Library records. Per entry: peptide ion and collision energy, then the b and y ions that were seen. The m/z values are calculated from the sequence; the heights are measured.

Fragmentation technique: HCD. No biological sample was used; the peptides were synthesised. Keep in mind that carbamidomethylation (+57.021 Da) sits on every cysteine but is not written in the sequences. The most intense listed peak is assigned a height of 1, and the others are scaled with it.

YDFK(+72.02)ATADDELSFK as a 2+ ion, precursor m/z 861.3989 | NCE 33
<peaks>
[147.113 0.27] = y1
[279.098 0.37] = b2
[294.181 0.18] = y2
[381.213 0.37] = y3
[426.166 0.12] = b3
[494.297 0.15] = y4
[623.340 0.17] = y5
[738.367 0.18] = y6
[853.394 0.13] = y7
[924.431 0.29] = y8
[1025.479 0.66] = y9
[1096.516 1.00] = y10
[1296.632 0.21] = y11
</peaks>

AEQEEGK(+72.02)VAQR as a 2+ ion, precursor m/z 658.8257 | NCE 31
<peaks>
[175.119 1.00] = y1
[201.087 0.28] = b2
[303.178 0.25] = y2
[329.146 0.21] = b3
[365.714 0.07] = y6^2+
[374.215 0.43] = y3
[473.283 0.34] = y4
[558.786 0.10] = y9^2+
[623.307 0.08] = y10^2+
[673.399 0.24] = y5
[730.421 0.74] = y6
[844.368 0.01] = b7
[859.463 0.57] = y7
[943.437 0.04] = b8
[988.506 0.34] = y8
[1116.564 0.13] = y9
</peaks>

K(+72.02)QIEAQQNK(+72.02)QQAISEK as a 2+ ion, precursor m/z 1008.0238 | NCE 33
<peaks>
[147.113 0.14] = y1
[276.155 0.09] = y2
[329.182 1.00] = b2
[363.187 0.68] = y3
[442.266 0.37] = b3
[476.271 0.17] = y4
[547.309 0.22] = y5
[571.309 0.10] = b4
[642.346 0.08] = b5
[675.367 0.20] = y6
[770.392 0.08] = b12^2+
[770.404 0.08] = b6
[803.426 0.15] = y7
[1003.542 0.11] = y8
[1117.585 0.17] = y9
[1245.643 0.15] = y10
[1373.702 0.13] = y11
[1444.739 0.19] = y12
[1573.782 0.21] = y13
[1686.866 0.12] = y14
</peaks>

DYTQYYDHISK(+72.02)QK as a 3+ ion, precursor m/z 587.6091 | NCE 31
<peaks>
[138.089 0.02] = y2^2+
[147.113 0.49] = y1
[275.171 0.38] = y2
[279.098 0.70] = b2
[338.205 0.03] = y5^2+
[380.145 0.18] = b3
[406.735 0.19] = y6^2+
[464.248 0.18] = y7^2+
[475.287 0.31] = y3
[508.204 0.06] = b4
[545.780 0.44] = y8^2+
[562.320 1.00] = y4
[600.254 0.09] = b9^2+
[627.312 0.84] = y9^2+
[671.267 0.02] = b5
[675.404 0.53] = y5
[691.341 0.10] = y10^2+
[741.865 0.94] = y11^2+
[743.828 0.26] = b11^2+
[812.462 0.27] = y6
[823.396 0.03] = y12^2+
[927.489 0.51] = y7
[1090.553 0.22] = y8
[1253.616 0.26] = y9
[1482.722 0.02] = y11
</peaks>

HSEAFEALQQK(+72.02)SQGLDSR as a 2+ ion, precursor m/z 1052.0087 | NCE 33
<peaks>
[175.119 0.29] = y1
[225.098 0.64] = b2
[262.151 1.00] = y2
[354.141 0.23] = b3
[377.178 0.12] = y3
[425.178 0.28] = b4
[547.283 0.20] = y5
[572.246 0.24] = b5
[675.342 0.12] = y6
[701.289 0.23] = b6
[762.374 0.32] = y7
[772.326 0.32] = b7
[885.410 0.14] = b8
[962.490 0.24] = y8
[1013.469 0.12] = b9
[1090.549 0.26] = y9
[1218.607 0.33] = y10
[1331.691 0.27] = y11
[1341.643 0.07] = b11
[1402.729 0.40] = y12
[1531.771 0.27] = y13
[1678.839 0.12] = y14
[1749.877 0.17] = y15
[1878.919 0.13] = y16
[1965.951 0.14] = y17
</peaks>

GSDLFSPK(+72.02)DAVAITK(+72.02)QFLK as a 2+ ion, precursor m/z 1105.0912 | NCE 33
<peaks>
[145.061 0.09] = b2
[147.113 0.22] = y1
[260.088 0.74] = b3
[373.172 0.25] = b4
[407.265 0.35] = y3
[520.240 0.17] = b5
[535.324 0.26] = y4
[595.290 0.19] = b11^2+
[607.272 0.10] = b6
[735.440 0.24] = y5
[801.959 0.18] = y13^2+
[836.488 0.81] = y6
[949.572 0.44] = y7
[1020.609 1.00] = y8
[1119.677 0.35] = y9
[1189.573 0.70] = b11
[1190.714 0.27] = y10
[1305.741 0.41] = y11
[1505.857 0.11] = y12
[1602.910 0.99] = y13
[1689.942 0.35] = y14
</peaks>

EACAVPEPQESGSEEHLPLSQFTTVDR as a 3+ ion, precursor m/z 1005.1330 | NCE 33
<peaks>
[175.119 0.33] = y1
[201.087 0.07] = b2
[290.146 0.03] = y2
[361.118 0.27] = b3
[432.155 0.27] = b4
[531.223 0.09] = b5
[591.310 0.06] = y5
[738.378 0.18] = y6
[866.437 0.05] = y7
[951.963 0.06] = y17^2+
[953.469 0.10] = y8
[1129.040 0.45] = y20^2+
[1163.605 1.00] = y10
[1193.562 0.04] = y21^2+
[1242.088 0.46] = y22^2+
[1276.690 0.15] = y11
[1413.749 0.08] = y12
[1542.791 0.04] = y13
</peaks>

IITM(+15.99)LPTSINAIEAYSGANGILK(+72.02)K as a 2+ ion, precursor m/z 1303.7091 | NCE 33
<peaks>
[227.175 0.55] = b2
[328.223 0.49] = b3
[347.229 0.64] = y2
[460.313 0.45] = y3
[475.258 1.00] = b4
[630.419 0.32] = y5
[744.461 0.52] = y6
[959.552 0.50] = y9
[1122.615 0.31] = y10
</peaks>

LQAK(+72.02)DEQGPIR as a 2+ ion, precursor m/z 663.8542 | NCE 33
<peaks>
[175.119 0.15] = y1
[242.150 0.34] = b2
[288.203 0.01] = y2
[313.187 0.08] = b3
[385.256 0.05] = y3
[442.277 0.15] = y4
[507.764 0.03] = y8^2+
[543.283 0.01] = y9^2+
[570.336 0.16] = y5
[607.312 0.02] = y10^2+
[628.330 0.01] = b5
[699.378 0.19] = y6
[814.405 0.38] = y7
[885.431 0.01] = b7
[1014.521 0.26] = y8
[1085.559 1.00] = y9
[1213.617 0.02] = y10
</peaks>

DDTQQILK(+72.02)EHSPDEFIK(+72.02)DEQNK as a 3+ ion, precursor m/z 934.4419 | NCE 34
<peaks>
[147.113 0.23] = y1
[231.061 0.62] = b2
[261.156 0.34] = y2
[332.109 0.32] = b3
[389.214 0.17] = y3
[460.167 0.16] = b4
[518.257 0.41] = y4
[588.226 0.29] = b5
[633.284 0.60] = y5
[701.310 0.22] = b6
[717.841 0.06] = y11^2+
[814.394 0.07] = b7
[829.886 0.22] = y13^2+
[833.400 1.00] = y6
[894.408 0.12] = y14^2+
[946.484 0.32] = y7
[994.466 0.33] = y15^2+
[1051.008 0.54] = y16^2+
[1093.552 0.20] = y8
[1107.550 0.30] = y17^2+
[1171.579 0.15] = y18^2+
[1222.595 0.18] = y9
[1434.675 0.76] = y11
[1521.707 0.39] = y12
[1658.766 0.12] = y13
</peaks>

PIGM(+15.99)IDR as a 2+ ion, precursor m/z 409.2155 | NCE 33
<peaks>
[175.119 1.00] = y1
[268.166 0.10] = b3
[290.146 0.09] = y2
[403.230 0.09] = y3
[607.287 0.18] = y5
[720.371 0.09] = y6
</peaks>